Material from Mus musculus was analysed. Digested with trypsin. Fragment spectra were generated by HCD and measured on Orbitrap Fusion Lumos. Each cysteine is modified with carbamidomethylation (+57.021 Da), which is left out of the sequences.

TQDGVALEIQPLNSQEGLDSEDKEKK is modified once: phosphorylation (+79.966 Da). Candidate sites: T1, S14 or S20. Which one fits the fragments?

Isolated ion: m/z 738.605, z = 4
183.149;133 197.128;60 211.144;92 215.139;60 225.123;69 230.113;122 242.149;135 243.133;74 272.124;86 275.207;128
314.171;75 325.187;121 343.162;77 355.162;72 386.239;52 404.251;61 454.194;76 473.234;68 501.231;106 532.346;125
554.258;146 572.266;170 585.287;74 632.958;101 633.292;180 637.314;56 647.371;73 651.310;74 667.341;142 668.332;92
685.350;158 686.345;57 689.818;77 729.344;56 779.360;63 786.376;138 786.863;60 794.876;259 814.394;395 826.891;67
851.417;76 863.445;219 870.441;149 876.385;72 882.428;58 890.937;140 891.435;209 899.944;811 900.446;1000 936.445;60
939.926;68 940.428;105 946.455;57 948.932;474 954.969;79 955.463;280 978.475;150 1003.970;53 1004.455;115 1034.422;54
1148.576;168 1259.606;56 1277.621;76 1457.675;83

Compatible with y7 at 863.445, y8 at 978.475 and y10 at 1148.576: S14. Not compatible: S20. S14 accounts for b6 at 572.266, b8 at 814.394 and y16++ at 948.932, which T1 cannot do. TQDGVALEIQPLNS[+79.9663]QEGLDSEDKEKK, with S14 as the site.

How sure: 0.99
Assignments: y2 275.21 | y3 404.25 | y4 532.35 | y5 647.37 | y7 863.45 | y8 978.48 | y10 1148.58 | y11 1277.62 | y16++ 948.93 | y16+++ 632.96 | b2 230.11 | b5 501.23 | b6 572.27 | b7 685.35 | b8 814.39 | y3-H2O 386.24 | y11-H2O 1259.61 | y14-H3PO4++ 794.88 | y15-H3PO4++ 851.42 | y16-H3PO4++ 899.94 | y16-H2O++ 939.93 | y17-NH3++ 1004.46 | b6-H2O 554.26 | b7-H2O 667.34 | a5 473.23 | internal PL-CO 183.15 | internal PL 211.14 | internal LE-CO 215.14 | internal LE-H2O 225.12 | internal IQ 242.15 | internal LE 243.13 | internal DGV 272.12 | internal ALE 314.17 | internal PLN 325.19 | internal DGVA 343.16 | y16+++ iso1 633.29 | y16-H3PO4++ iso1 900.45 | y16-H2O++ iso1 940.43